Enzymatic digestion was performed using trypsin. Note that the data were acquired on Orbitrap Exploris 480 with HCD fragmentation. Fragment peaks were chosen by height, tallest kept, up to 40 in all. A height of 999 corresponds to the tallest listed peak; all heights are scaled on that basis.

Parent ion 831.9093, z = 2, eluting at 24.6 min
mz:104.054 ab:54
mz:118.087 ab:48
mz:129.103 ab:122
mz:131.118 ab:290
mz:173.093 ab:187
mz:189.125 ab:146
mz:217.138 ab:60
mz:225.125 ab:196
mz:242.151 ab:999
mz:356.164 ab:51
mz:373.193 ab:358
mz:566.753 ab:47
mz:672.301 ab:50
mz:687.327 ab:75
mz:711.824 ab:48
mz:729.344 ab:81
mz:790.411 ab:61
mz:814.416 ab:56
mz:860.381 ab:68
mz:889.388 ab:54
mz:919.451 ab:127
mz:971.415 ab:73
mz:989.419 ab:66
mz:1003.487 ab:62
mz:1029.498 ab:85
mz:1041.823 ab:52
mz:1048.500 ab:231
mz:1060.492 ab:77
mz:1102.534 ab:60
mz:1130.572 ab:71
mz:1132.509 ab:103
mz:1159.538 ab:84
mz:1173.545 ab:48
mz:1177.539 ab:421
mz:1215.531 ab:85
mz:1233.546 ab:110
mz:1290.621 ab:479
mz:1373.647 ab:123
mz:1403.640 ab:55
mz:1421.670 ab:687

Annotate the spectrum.
118.087: y1 +V
189.125: y2 +A
790.411: y7
919.451: y8 +E
1048.500: y9 +E
1177.539: y10 +E
1290.621: y11 +L
1421.670: y12 +M
242.151: b2 +LQ
373.193: b3 +M
1373.647: b11
687.327: b11 2+
1159.538: y10-H2O
225.125: b2-NH3
356.164: b3-NH3
729.344: b12-NH3 2+
173.093: internal TA
104.054: imm M

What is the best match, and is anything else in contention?
LQMLEEERTNETAV - secure

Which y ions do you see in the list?
y1, y2, y7, y8, y9, y10, y11 and y12.